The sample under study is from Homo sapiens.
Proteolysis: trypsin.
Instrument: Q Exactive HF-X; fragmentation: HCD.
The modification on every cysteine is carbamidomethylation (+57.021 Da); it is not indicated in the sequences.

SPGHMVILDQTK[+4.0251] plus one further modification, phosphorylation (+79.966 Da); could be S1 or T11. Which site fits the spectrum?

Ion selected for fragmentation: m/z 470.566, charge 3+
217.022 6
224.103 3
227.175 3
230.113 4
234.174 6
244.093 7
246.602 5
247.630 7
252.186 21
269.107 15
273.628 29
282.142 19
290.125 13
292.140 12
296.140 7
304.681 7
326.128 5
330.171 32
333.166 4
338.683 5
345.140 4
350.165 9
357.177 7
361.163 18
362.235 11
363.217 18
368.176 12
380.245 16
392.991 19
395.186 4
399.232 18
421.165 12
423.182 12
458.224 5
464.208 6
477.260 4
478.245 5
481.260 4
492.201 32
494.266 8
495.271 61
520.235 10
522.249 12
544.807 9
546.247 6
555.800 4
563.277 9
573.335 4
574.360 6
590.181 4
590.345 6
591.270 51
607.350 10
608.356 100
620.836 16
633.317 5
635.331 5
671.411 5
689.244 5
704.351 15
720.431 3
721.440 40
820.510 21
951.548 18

The location is S1: S[+79.9663]PGHMVILDQTK[+4.0251]. The ion evidence from y4 at 495.271, y5 at 608.356 and y6 at 721.440 matches a modified S1 and not a modification on T11.

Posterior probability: 0.99
Fragment ions: 252.186: y2 +TK[+4.0251]; 380.245: y3 +Q; 495.271: y4 +D; 608.356: y5 +L; 304.681: y5^2+; 721.440: y6 +I; 820.510: y7 +V; 951.548: y8 +M; 544.807: y9^2+ +H; 590.181: b5; 689.244: b6 +V; 234.174: y2-18; 362.235: y3-18; 363.217: y3-17; 477.260: y4-18; 478.245: y4-17; 590.345: y5-18; 224.103: b3-98; 361.163: b4-98; 492.201: b5-98; 246.602: b5-98^2+; 591.270: b6-98; 296.140: b6-98^2+; 704.351: b7-98; 227.175: internal IL; 230.113: internal QT; 244.093: internal DQ; 269.107: internal HM; 292.140: internal PGH; 326.128: internal GHM; 345.140: internal DQT; 357.177: internal LDQ; 368.176: internal HMV; 423.182: internal PGHM; 458.224: internal LDQT; 481.260: internal HMVI; 522.249: internal PGHMV; 635.331: internal PGHMVI